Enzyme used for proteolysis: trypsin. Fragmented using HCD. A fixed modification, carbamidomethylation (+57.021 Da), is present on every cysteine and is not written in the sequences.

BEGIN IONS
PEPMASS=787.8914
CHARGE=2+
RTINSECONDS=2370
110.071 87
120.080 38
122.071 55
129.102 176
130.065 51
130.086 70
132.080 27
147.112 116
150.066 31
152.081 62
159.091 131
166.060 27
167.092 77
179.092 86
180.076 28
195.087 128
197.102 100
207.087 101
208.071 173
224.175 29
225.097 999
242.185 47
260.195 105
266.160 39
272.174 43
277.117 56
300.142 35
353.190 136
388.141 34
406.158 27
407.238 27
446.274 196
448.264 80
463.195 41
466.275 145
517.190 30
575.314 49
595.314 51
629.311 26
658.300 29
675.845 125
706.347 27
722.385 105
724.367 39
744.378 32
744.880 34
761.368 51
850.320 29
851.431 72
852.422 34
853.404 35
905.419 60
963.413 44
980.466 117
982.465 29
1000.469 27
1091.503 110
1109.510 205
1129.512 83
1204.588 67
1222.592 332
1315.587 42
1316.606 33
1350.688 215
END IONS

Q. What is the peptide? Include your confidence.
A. SHKLEEEFEWLK
P(correct): 0.99

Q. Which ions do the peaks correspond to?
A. 110.07 (imm(H)), 120.08 (imm(F)), 129.10 (y1-H2O+), 130.09 (y1-NH3+), 147.11 (y1+), 159.09 (imm(W)), 197.10 (a2+), 207.09 (b2-H2O+), 225.10 (b2+), 242.19 (y2-H2O+), 260.20 (y2+), 266.16 (internal-HK), 277.12 (internal-EF), 353.19 (b3+), 406.16 (internal-EEF), 446.27 (y3+), 448.26 (b4-H2O+), 463.20 (internal-FEW), 466.28 (b4+), 575.31 (y4+), 595.31 (b5+), 658.30 (b10++), 675.85 (y10++), 706.35 (b6-H2O+), 722.39 (y5+), 724.37 (b6+), 744.38 (y11++), 744.88 (y11++ 13C), 851.43 (y6+), 853.40 (b7+), 980.47 (y7+), 982.47 (b8-H2O+), 1000.47 (b8+), 1091.50 (y8-H2O+), 1109.51 (y8+), 1129.51 (b9+), 1204.59 (y9-H2O+), 1222.59 (y9+), 1315.59 (b10+), 1350.69 (y10+)

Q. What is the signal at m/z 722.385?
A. Peak m/z 722.385 -> y5+: the last 5 residues (FEWLK), charge 1+.

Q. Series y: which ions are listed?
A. y1, y2, y3, y4, y5, y6, y7, y8, y9, y10 and y11.

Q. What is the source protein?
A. Inositol hexakisphosphate kinase 2 (IP6K2, Q9UHH9), residues 143 to 154.